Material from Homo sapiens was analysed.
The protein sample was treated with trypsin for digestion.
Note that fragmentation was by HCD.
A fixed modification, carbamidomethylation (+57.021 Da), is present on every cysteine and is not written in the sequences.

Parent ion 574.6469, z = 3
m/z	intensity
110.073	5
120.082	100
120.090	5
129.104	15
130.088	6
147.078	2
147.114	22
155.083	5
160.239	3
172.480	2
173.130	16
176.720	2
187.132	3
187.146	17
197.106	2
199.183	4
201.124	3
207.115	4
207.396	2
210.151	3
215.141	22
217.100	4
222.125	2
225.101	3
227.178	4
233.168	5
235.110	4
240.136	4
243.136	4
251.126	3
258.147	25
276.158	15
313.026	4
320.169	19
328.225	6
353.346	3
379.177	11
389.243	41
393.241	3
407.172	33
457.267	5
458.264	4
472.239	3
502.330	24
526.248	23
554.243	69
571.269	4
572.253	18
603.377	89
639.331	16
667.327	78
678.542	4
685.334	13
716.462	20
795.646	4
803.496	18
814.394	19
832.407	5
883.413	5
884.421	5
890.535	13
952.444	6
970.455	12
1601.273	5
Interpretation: EASHFIFSSITILEK (secure, 99%)
Mods: none
Monoisotopic mass: 1720.9036 Da
Precursor error: +8.9 ppm
Intensity explained: 81%
Backbone bonds with an ion: 10 of 14
Protein: Synaptosomal-associated protein 47 (SNAP47, Q5SQN1)
Protein's organism: Homo sapiens
Neutral mass: 1720.919 Da
Residues whose order the peaks leave open: E1-F5
Ions assigned:
147.11  y1 +K
276.16  y2 +E
389.24  y3 +L
502.33  y4 +I
603.38  y5 +T
716.46  y6 +I
803.50  y7 +S
890.54  y8 +S
572.25  b5
685.33  b6 +I
832.41  b7 +F
129.10  y1-18
130.09  y1-17
258.15  y2-18
407.17  b4-18
554.24  b5-18
667.33  b6-18
814.39  b7-18
173.13  int(SI-28)
187.15  int(IT-28)
197.11  int(SH-28)
199.18  int(IL-28)
201.12  int(SI)
207.12  int(FS-28)
215.14  int(IT)
217.10  int(FS-18)
225.10  int(SH)
227.18  int(IL)
235.11  int(FS)
243.14  int(LE)
328.23  int(ITI)
457.27  int(TILE)
110.07  immonium H
120.08  immonium F